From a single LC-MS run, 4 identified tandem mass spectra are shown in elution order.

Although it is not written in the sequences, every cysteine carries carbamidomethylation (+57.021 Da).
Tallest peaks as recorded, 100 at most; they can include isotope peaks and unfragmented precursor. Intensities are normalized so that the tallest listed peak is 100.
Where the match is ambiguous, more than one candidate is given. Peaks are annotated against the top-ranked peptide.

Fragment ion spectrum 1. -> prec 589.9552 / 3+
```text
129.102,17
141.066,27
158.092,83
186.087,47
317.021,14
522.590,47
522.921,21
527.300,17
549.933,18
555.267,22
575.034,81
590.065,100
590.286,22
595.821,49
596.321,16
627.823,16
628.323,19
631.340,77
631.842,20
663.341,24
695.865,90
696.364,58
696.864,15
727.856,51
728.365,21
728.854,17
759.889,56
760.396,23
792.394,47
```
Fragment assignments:
- 627.82: y11++
- 663.34: y12++
- 727.86: y13++
- 186.09: b2
- 595.82: y11-CH4SO++
- 631.34: y12-CH4SO++
- 695.87: y13-CH4SO++
- 158.09: a2
- 596.32: y11-CH4SO++ M+1
- 628.32: y11++ M+1
- 631.84: y12-CH4SO++ M+1
- 696.36: y13-CH4SO++ M+1
- 696.86: y13-CH4SO++ M+2
Possible peptides:
  NAQEAHEAIRPTAM[+15.9949]GR [90%]
Modified residues: oxidation on M14
Molecular formula: C71H118N26O25S
Mass error: -2.5 ppm
From protein: DNA topoisomerase 1 (topA, A0A0H3CA12)

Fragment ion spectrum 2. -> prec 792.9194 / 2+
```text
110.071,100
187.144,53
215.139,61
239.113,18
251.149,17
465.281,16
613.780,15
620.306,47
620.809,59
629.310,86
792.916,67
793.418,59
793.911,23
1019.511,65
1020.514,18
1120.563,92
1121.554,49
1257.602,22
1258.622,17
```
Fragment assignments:
- 1019.51: y10
- 1120.56: y11
- 1257.60: y12
- 629.31: y12++
- 215.14: b2
- 465.28: b4
- 620.31: y12-H2O++
- 187.14: a2
- 792.92: precursor++
- 239.11: int HT
- 251.15: int IH
- 110.07: imm H
- 620.81: y12-H2O++ M+1
- 793.42: precursor++ M+1
- 1020.51: y10 M+1
Possible peptides:
  TLIHTSSEQVASGVR [90%]
Modified residues: none
Molecular formula: C66H113N21O24
Mass error: -1.6 ppm
From protein: Methyl-accepting chemotaxis protein (CCNA_03247, A0A0H3CEE6)

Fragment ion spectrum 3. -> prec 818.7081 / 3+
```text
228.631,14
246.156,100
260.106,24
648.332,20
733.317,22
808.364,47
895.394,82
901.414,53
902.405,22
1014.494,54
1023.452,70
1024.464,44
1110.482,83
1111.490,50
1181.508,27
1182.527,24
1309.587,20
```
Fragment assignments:
- 246.16: y2
- 648.33: y6
- 808.36: y7
- 895.39: y8
- 1023.45: y10
- 1110.48: y11
- 1181.51: y12
- 1309.59: y13
- 733.32: b7
- 901.41: b9
- 1014.49: b10
- 260.11: int MQ
- 1024.46: y10 M+1
- 1111.49: y11 M+1
Possible peptides:
  EAGM[+15.9949]KEAPAIMQASGASCTVSDAR [90%]
Modified residues: oxidation on M4
Molecular formula: C97H164N30O38S3
Mass error: +1.6 ppm
From protein: Uncharacterized protein (CCNA_00398, A0A0H3C6R0)

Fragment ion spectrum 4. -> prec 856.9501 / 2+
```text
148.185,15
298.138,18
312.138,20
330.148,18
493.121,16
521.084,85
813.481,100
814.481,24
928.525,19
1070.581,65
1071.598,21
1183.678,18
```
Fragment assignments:
- 813.48: y7
- 1070.58: y10
- 1183.68: y11
- 298.14: b3
- 312.14: int PMT-H2O
- 330.15: int PMT
- 814.48: y7 M+1
Possible peptides:
  EAPMTIAADPTLEVVR [90%]
Modified residues: none
Molecular formula: C74H125N19O25S
Mass error: +2.4 ppm
From protein: M61 glycyl aminopeptidase (CCNA_02622, A0A0H3CCL1)

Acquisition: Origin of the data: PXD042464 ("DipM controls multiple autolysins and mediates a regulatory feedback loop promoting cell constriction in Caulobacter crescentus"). Species: Caulobacter vibrioides. The sample: strain: NA1000 derivative; material: cells; extract: anti-FLAG co-immunoprecipitation after formaldehyde crosslinking. The peptides come from proteins digested with trypsin. Which instrument and fragmentation? Q Exactive Plus and HCD.